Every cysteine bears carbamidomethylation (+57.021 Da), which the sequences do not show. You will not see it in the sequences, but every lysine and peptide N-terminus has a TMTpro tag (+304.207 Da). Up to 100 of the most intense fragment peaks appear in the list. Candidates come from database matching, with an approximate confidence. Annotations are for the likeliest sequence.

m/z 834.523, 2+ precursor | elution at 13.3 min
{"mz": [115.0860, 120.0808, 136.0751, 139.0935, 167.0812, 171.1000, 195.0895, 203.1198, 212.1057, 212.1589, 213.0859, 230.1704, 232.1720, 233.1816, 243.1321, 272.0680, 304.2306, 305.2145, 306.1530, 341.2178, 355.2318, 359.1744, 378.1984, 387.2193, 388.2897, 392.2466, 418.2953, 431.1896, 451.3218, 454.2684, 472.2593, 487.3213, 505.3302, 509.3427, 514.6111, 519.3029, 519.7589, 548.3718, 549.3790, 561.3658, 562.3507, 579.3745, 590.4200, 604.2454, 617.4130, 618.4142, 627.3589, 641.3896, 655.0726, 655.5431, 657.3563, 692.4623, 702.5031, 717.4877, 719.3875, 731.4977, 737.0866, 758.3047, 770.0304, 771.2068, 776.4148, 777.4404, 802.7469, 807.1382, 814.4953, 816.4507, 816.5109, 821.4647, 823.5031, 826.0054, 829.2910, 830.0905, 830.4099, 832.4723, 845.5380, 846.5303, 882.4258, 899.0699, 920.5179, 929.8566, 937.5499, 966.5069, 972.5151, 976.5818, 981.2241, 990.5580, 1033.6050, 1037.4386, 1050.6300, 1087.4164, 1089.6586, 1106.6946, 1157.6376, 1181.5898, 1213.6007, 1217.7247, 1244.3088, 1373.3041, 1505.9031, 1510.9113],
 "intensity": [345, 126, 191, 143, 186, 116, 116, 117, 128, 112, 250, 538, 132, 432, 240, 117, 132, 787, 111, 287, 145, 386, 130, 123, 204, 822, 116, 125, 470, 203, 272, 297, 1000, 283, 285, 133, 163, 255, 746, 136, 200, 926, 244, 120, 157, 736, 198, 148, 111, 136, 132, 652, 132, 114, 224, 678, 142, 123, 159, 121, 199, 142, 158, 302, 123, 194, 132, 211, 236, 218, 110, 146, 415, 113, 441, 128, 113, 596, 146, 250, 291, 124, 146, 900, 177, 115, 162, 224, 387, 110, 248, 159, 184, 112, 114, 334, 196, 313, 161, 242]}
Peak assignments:
ion	m/z
whole tag	305.2145
int LLN	341.2178
int LNM	359.1744
b1	392.2466
y1	451.3218
int LLNM	472.2593
b2-18	487.3213
b2	505.3302
y2-18	561.3658
y2-17	562.3507
y2	579.3745
a3	590.4200
b3	618.4142
y3	692.4623
b4	731.4977
y4	823.5031
p-17^2+	826.0054
b5	845.5380
y5-17	920.5179
y5	937.5499
b6	976.5818
y6-17	1033.6050
y6	1050.6300
b7	1089.6586
b8	1217.7247
First choice: SLLLNMLQK (near certain)
Formula: C63[13C]14H136N14[15N]4O19S
Calculated mass: 1667.0301 Da
Share of listed intensity explained: 44%
Bond coverage: 8 of 8
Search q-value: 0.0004
Organism: Homo sapiens
Observed mass: 1667.031 Da
Order taken from the database: none

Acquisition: Sample source (organism): Homo sapiens. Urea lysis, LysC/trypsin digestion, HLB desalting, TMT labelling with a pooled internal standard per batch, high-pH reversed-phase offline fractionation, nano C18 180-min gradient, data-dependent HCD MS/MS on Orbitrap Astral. The digest was prepared with trypsin. The measurements used Orbitrap Astral as the mass spectrometer and HCD for fragmentation.